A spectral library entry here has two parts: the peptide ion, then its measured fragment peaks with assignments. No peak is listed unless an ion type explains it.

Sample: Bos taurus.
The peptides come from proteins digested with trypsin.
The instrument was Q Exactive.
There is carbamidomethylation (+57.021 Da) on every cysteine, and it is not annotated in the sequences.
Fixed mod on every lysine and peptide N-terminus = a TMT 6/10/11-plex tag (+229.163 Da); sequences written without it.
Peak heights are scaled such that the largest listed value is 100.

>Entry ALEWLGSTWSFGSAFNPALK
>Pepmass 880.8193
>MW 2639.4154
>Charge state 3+
m/z          intensidad % asignación
376.276      100          y1
230.170      73           intact tag
543.334      67           b3
729.414      66           b4
842.500      55           b5
986.552      37           b7
489.361      37           y2
899.519      28           b6
159.092      24           imm. W
968.543      24           b7-H2O
216.098      20           int. GSA
301.208      19           b1
414.292      18           b2
120.081      15           imm. F
701.421      10           a4
958.556      9            a7
657.453      8            y4
ID confidence: very likely

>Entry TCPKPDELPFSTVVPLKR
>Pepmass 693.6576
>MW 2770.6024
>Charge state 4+
m/z          intensidad % asignación
230.170      100          intact tag
579.321      41           b6 2+
700.385      32           b8 2+
175.119      26           y1
473.282      26           b4 2+
643.844      26           b7 2+
742.513      25           y4
120.081      22           imm. F
686.928      22           y10 2+
725.487      15           y4-NH3
342.130      12           int. PDE
371.760      12           y4 2+
1372.854     12           y10
807.990      12           y12 2+
491.247      9            b2
841.580      8            y5
331.218      8            b1
907.478      7            b12-H2O 2+
689.403      7            precursor-NH3 4+
689.154      6            precursor-H2O 4+
761.130      6            y16 3+
ID confidence: near certain

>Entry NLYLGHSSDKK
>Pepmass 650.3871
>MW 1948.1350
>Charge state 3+
m/z          intensidad % asignación
230.170      100          intact tag
110.071      88           imm. H
376.276      57           y1
367.271      36           y2 2+
344.214      29           b1
457.297      28           b2
620.359      20           b3
644.714      16           precursor-NH3 3+
136.076      15           imm. Y
608.858      15           y7 2+
790.467      15           b5
511.815      12           y5 2+
644.384      12           precursor-H2O 3+
429.301      11           a2
1216.619     10           b9
746.929      9            y9 2+
1022.617     8            y5
580.345      8            y6 2+
733.537      7            y2
ID confidence: near certain

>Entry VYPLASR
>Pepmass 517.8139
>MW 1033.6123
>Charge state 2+
m/z          intensidad % asignación
230.170      100          intact tag
492.302      76           b2
175.119      67           y1
329.239      62           b1
301.244      36           a1
706.388      35           y6
543.323      33           y5
702.441      33           b4
158.092      30           y1-NH3
245.125      22           y2-NH3
773.474      18           b5
508.809      16           precursor-H2O 2+
282.182      15           int. PLA
526.298      15           y5-NH3
183.149      15           int. PL-CO
211.144      14           int. PL
136.075      14           imm. Y
316.162      13           y3-NH3
112.087      11           imm. R-NH3
674.444      10           a4
860.504      8            b6
689.361      8            y6-NH3
464.306      8            a2
261.123      8            int. YP
333.188      7            y3
262.150      7            y2
745.476      5            a5
589.351      5            b3
374.204      5            int. YPL
445.245      4            int. YPLA
688.378      4            y6-H2O
369.215      4            int. PLAS
157.108      3            y1-H2O
159.077      3            int. AS
446.269      3            y4
ID confidence: near certain

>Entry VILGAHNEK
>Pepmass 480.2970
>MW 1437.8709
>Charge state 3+
m/z          intensidad % asignación
110.071      100          imm. H
230.170      31           intact tag
612.426      25           b4
619.360      25           y3
683.464      24           b5
376.275      23           y1
329.238      12           b1
505.317      12           y2
442.322      12           b2
378.713      8            y4 2+
655.469      7            a5
555.406      7            b3
474.622      7            precursor-NH3 3+
301.243      5            a1
487.307      4            y2-H2O
602.333      4            y3-NH3
467.786      4            b7 2+
410.765      4            b6 2+
252.109      3            int. HN
370.199      3            y4-NH3 2+
474.291      2            precursor-H2O 3+
102.054      2            imm. E
414.329      2            a2
532.304      2            b8 2+
756.413      1            y4
884.472      1            y6
ID confidence: near certain